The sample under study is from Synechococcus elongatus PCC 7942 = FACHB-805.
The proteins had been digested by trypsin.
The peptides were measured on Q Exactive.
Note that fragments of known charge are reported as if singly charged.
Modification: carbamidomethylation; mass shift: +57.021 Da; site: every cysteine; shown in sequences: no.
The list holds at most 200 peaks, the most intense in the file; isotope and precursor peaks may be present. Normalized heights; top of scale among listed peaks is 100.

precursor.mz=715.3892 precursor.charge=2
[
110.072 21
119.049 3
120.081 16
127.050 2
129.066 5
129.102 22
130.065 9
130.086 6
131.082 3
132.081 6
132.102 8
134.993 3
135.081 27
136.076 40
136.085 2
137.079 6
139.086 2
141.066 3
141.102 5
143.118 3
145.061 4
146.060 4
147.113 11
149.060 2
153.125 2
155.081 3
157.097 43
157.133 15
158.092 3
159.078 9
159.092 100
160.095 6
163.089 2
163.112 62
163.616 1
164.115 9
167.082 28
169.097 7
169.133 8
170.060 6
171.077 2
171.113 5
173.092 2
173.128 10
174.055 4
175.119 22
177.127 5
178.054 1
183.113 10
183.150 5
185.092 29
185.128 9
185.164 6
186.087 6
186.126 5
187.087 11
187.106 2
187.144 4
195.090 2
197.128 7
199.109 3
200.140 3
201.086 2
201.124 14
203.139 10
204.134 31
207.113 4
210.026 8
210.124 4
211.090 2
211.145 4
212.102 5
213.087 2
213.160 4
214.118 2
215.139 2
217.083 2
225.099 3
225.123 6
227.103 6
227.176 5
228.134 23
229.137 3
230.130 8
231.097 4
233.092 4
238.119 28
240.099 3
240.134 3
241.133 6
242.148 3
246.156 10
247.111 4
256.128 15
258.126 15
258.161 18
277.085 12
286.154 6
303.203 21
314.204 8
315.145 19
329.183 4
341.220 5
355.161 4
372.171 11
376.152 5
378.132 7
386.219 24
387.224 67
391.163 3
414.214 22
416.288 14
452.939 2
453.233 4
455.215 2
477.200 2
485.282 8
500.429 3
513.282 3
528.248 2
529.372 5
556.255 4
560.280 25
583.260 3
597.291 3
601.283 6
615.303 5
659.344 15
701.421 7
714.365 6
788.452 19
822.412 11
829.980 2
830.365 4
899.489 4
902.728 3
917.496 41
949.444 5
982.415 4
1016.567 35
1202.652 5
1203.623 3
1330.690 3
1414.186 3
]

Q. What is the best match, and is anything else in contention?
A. VGAWVESGDILVGK (confidence 99%)

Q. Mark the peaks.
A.
159.092	immonium W
157.097	b2
917.496	y9
1016.567	y10
204.134	y2
386.219	y8-NH3++
228.134	b3
414.214	b4
129.102	a2
303.203	y3
788.452	y8
315.145	internal-GAW
416.288	y4
147.113	y1
701.421	y7
160.095	immonium W M+1
130.086	y1-NH3
1202.652	y11
529.372	y5
186.126	y2-H2O
899.489	y9-H2O
210.124	b3-H2O
200.140	a3
513.282	b5
1330.690	y13
229.137	b3 M+1
187.106	y2-NH3
139.086	b2-H2O

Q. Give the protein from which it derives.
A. DNA-directed RNA polymerase subunit beta (rpoB, Q31N17), residues 729 to 742 (not unique: other genes encoding it, 1).

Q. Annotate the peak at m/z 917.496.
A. The peak at m/z 917.496 is assigned to y9, which represents the last 9 residues (ESGDILVGK), charge 1+.

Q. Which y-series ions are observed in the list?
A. y1, y2, y3, y4, y5, y7, y8, y9, y10, y11 and y13.